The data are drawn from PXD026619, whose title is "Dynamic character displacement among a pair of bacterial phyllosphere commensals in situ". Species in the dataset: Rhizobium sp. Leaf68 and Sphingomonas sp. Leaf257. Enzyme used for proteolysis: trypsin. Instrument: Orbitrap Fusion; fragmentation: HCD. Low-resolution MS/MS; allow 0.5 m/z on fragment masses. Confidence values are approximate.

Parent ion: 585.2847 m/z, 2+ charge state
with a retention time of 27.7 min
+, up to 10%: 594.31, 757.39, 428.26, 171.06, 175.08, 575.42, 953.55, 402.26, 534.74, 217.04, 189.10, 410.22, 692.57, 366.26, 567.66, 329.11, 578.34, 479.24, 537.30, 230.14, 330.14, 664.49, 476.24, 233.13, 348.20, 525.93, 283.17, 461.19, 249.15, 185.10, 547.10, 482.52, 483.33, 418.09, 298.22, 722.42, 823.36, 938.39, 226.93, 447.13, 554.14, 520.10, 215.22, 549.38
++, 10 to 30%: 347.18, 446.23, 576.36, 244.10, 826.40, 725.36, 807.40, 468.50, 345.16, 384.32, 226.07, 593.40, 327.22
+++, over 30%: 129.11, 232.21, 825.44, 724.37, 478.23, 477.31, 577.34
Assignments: {"y1": 175.08, "y2": 232.21, "y3": 347.18, "y4": 478.23, "y5": 577.34, "y6": 724.37, "y7": 825.44, "y8": 953.55, "y8++": 477.31, "y9++": 534.74, "b2": 217.04, "b3": 345.16, "b4": 446.23, "b5": 593.40, "b7": 823.36, "b8": 938.39, "y2-NH3": 215.22, "y3-H2O": 329.11, "y4-NH3": 461.19, "y7-H2O": 807.40, "y8-H2O++": 468.50, "b3-H2O": 327.22, "b4-H2O": 428.26, "a2": 189.10, "b4 isotope": 447.13, "y4 isotope": 479.24, "y5 isotope": 578.34, "y6 isotope": 725.36, "y7 isotope": 826.40}
Call: TDKTFVMN[Deamidated]GR
Confidence: 0.99
Mods: deamidation on N8; Mass error: +0.2 ppm; Share of listed intensity explained: 67%; Bonds covered: 9 of 9; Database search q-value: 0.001; Observed mass: 1168.555 Da; Residues whose order the peaks leave open: none